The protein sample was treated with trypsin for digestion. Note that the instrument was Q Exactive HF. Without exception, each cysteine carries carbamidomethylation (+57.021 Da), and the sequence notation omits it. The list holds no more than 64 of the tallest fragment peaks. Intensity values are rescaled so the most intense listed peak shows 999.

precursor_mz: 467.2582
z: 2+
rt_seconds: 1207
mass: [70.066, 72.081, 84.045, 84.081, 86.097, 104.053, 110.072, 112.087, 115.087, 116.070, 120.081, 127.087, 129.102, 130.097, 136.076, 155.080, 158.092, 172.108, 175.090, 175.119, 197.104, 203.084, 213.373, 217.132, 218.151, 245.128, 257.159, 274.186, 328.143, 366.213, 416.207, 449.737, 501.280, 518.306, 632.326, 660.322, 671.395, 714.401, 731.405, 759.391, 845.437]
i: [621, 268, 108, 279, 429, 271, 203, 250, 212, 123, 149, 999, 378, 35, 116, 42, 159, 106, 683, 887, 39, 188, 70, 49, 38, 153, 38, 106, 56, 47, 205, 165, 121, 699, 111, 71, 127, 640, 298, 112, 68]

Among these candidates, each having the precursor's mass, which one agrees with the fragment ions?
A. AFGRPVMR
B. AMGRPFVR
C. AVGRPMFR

AMGRPFVR (B).

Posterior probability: 95%
Annotation:
mz,ion
70.066,imm(P)
72.081,imm(V)
104.053,imm(M)
112.087,imm(R-NH3)
120.081,imm(F)
158.092,y1-NH3
175.090,a2
175.119,y1
203.084,b2
217.132,internal-PF-CO
245.128,internal-PF
257.159,y2-NH3
274.186,y2
366.213,y6 2+
416.207,b4
501.280,y4-NH3
518.306,y4
660.322,b6
714.401,y6-NH3
759.391,b7
845.437,y7-NH3